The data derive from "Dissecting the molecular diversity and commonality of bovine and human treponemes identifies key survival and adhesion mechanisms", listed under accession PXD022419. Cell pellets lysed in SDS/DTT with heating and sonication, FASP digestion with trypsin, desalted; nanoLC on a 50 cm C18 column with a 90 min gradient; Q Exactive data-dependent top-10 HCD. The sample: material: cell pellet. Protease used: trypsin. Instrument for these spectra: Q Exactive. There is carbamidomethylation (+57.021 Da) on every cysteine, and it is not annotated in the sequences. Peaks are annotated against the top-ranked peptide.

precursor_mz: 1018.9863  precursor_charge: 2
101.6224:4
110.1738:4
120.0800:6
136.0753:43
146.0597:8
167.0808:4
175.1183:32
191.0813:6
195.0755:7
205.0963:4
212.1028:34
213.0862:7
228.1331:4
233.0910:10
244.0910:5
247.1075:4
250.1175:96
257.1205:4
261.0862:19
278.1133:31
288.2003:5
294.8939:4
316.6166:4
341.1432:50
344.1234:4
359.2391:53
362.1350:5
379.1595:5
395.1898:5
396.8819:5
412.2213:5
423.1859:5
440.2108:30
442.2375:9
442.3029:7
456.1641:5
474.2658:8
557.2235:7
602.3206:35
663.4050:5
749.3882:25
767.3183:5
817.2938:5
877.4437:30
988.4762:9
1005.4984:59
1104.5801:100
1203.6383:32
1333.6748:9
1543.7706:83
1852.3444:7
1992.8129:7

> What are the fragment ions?
m/z 175.12: y1
m/z 288.20: y2
m/z 359.24: y3
m/z 474.27: y4
m/z 602.32: y6
m/z 749.39: y7
m/z 877.44: y8
m/z 1005.50: y9
m/z 1104.58: y10
m/z 1203.64: y11
m/z 1543.77: y14
m/z 278.11: b2
m/z 379.16: b3
m/z 988.48: y9-NH3
m/z 261.09: b2-NH3
m/z 362.14: b3-NH3
m/z 817.29: b7-NH3
m/z 250.12: a2
m/z 205.10: int FG
m/z 212.10: int PN
m/z 213.09: int DP
m/z 228.13: int VQ
m/z 244.09: int NE
m/z 257.12: int QQ
m/z 341.14: int PNE
m/z 440.21: int PNEV
m/z 120.08: immonium F
m/z 136.08: immonium Y

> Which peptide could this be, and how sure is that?
1. NYTDPNEVVQQFGADALR | 99%

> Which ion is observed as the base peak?
For m/z 1104.5801, the assignment is y10: the last 10 residues (VQQFGADALR), charge 1+.

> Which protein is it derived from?
Isoleucine--tRNA ligase (ileS, A0AA87NP28, Treponema medium), residues 644 to 661.